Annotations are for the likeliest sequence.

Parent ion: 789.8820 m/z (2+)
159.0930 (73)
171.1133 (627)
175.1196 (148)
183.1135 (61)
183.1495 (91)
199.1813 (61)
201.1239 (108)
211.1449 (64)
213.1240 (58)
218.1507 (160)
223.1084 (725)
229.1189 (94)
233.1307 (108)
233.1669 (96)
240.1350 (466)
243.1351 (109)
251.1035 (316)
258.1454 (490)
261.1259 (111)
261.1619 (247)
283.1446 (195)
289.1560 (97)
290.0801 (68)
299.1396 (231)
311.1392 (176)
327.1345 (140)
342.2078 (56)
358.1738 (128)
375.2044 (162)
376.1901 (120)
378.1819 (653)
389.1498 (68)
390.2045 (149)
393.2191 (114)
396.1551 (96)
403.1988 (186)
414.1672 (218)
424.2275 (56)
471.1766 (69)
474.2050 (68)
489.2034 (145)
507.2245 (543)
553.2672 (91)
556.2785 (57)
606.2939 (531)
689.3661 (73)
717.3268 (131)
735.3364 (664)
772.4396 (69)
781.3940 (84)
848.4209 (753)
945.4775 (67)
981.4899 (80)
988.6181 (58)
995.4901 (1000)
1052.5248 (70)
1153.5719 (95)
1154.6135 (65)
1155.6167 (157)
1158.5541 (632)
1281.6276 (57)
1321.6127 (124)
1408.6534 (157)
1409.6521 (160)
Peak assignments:
ion	m/z
b2+	171.1133
y2-NH3+	201.1239
y2+	218.1507
internal SY-CO	223.1084
internal EV	229.1189
internal FL-CO	233.1669
b3-H2O+	240.1350
internal LE	243.1351
internal SY	251.1035
b3+	258.1454
internal FL	261.1619
internal YF-CO	283.1446
internal EC[Carbamidomethyl]	290.0801
internal YY-CO	299.1396
internal YF	311.1392
internal YY	327.1345
y3+	378.1819
internal VEC[Carbamidomethyl]	389.1498
internal FLE	390.2045
internal SYY-H2O	396.1551
b4-H2O+	403.1988
internal SYY	414.1672
internal YFL	424.2275
internal YYF	474.2050
y4+	507.2245
internal YFLE	553.2672
y5+	606.2939
y6-H2O+	717.3268
y6+	735.3364
y7+	848.4209
y8+	995.4901
y9+	1158.5541
y10+	1321.6127
y11+	1408.6534
y11+ isotope	1409.6521
Sequence: GISYYFLEVEC[Carbamidomethyl]AK
Reliability: very high, 99%
Could also be: nothing close
Mods: carbamidomethylation on C11
Precursor mass error: +3.7 ppm
Intensity explained: 80%
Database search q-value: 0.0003
Protein match: Peptidase M20 dimerisation domain-containing protein (A0A8R2APB7)
Residues: 263-275
Organism: Bombyx mori
Residues whose order the peaks leave open: G1-I2, A12-K13

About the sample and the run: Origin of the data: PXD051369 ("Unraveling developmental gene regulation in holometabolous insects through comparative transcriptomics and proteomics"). organism=Bombyx mori. Conditions of this sample: material: whole animal; time: pupa, day 3 post-pupation; stage: pupa. The proteins underwent trypsin digestion. Peptides were fragmented with HCD and the spectra were recorded on Orbitrap Exploris 480.